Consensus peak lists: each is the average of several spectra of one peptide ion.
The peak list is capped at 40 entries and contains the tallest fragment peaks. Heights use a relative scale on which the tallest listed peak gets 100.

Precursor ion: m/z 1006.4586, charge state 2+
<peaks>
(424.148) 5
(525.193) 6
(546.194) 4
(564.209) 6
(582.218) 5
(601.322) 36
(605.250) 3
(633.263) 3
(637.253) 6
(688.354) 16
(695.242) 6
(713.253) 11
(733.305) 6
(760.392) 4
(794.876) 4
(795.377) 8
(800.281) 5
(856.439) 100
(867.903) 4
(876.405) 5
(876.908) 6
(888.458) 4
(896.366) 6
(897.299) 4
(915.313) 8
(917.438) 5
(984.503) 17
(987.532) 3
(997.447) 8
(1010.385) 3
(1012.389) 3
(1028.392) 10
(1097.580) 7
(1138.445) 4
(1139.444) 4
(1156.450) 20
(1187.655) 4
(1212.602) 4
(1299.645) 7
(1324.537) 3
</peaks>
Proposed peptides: {"EMYTGMSDLQPASPTIDR": "99%"}
Elemental formula: C84H134N22O31S2 | Calculated monoisotopic mass: 2010.9027 Da
What each peak is:
  856.439 y_8
  601.322 y_5
  1156.450 b_10
  984.503 y_9
  688.354 y_6
  713.253 b_6
  1028.392 b_9
  915.313 b_8
  997.447 precursor-H2O^2+
  1299.645 y_12
  1097.580 y_10
  525.193 b_4
  564.209 b_5-H2O
  695.242 b_6-H2O
  876.908 y_16^2+ M+1
  424.148 b_3
  582.218 b_5
  800.281 b_7
  876.405 y_16^2+
  1139.444 b_10-H2O M+1
  1212.602 y_11
  897.299 b_8-H2O
  1138.445 b_10-H2O
  794.876 y_15^2+
  1324.537 b_12
  1010.385 b_9-H2O

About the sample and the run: Sample source (organism): Zea mays. Dissociation method: CID.